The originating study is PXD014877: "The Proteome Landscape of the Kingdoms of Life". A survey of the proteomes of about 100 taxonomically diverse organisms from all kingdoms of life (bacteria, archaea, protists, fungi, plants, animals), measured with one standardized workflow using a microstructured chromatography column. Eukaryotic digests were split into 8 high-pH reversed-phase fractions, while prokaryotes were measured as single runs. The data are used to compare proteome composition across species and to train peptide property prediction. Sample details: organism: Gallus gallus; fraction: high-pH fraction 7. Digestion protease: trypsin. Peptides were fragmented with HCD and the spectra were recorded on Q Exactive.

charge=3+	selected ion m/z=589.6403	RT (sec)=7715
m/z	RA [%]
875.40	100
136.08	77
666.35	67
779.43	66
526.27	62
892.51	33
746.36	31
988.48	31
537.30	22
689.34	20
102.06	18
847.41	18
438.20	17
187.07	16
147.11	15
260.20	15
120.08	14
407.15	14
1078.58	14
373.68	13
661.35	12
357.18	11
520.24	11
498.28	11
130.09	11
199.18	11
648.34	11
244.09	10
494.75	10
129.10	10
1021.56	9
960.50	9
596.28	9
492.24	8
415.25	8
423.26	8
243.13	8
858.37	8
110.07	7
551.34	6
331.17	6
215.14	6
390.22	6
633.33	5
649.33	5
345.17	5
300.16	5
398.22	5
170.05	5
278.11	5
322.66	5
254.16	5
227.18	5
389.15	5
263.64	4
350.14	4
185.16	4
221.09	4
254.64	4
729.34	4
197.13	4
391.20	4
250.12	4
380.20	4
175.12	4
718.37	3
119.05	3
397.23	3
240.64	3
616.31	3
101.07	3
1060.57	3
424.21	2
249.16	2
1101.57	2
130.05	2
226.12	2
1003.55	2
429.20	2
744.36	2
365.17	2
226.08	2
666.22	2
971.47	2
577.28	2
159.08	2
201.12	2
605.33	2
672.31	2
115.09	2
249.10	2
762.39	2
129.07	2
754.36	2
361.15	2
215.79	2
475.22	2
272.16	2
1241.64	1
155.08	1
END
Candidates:
* RPGSQYGELIENYIK	99%
Mods: none
Formula: C79H123N21O25
Monoisotopic mass: 1765.8999 Da
Bonds covered: 12 of 14
Measured neutral mass: 1765.899 Da
Residues the ladder does not order: R1-P2, G3-S4
Fragment assignments: 147.11: y1+, 260.20: y2+, 423.26: y3+, 537.30: y4+, 666.35: y5+, 779.43: y6+, 390.22: y6++, 892.51: y7+, 1021.56: y8+, 1078.58: y9+, 1241.64: y10+, 254.16: b2+, 398.22: b4+, 526.27: b5+, 263.64: b5++, 689.34: b6+, 345.17: b6++, 746.36: b7+, 373.68: b7++, 875.40: b8+, 438.20: b8++, 988.48: b9+, 494.75: b9++, 1101.57: b10+, 754.36: b13++, 129.10: y1-H2O+, 130.09: y1-NH3+, 648.34: y5-H2O+, 649.33: y5-NH3+, 1003.55: y8-H2O+, 1060.57: y9-H2O+, 380.20: b4-H2O+, 254.64: b5-H2O++, 672.31: b6-NH3+, 365.17: b7-NH3++, 858.37: b8-NH3+, 429.20: b8-H2O++, 971.47: b9-NH3+, 498.28: a5+, 661.35: a6+, 718.37: a7+, 847.41: a8+, 960.50: a9+, 155.08: int PG, 159.08: int GE-CO, 187.07: int GE, 199.18: int LI-CO, 215.14: int EL-CO, 221.09: int YG, 226.08: int EN-H2O, 227.18: int LI, 243.13: int EL, 244.09: int EN, 250.12: int NY-CO, 278.11: int NY, 300.16: int GEL, 350.14: int YGE, 357.18: int IEN, 389.15: int ENY-H2O, 391.20: int NYI, 407.15: int ENY, 520.24: int IENY, 101.07: immonium Q, 102.06: immonium E, 136.08: immonium Y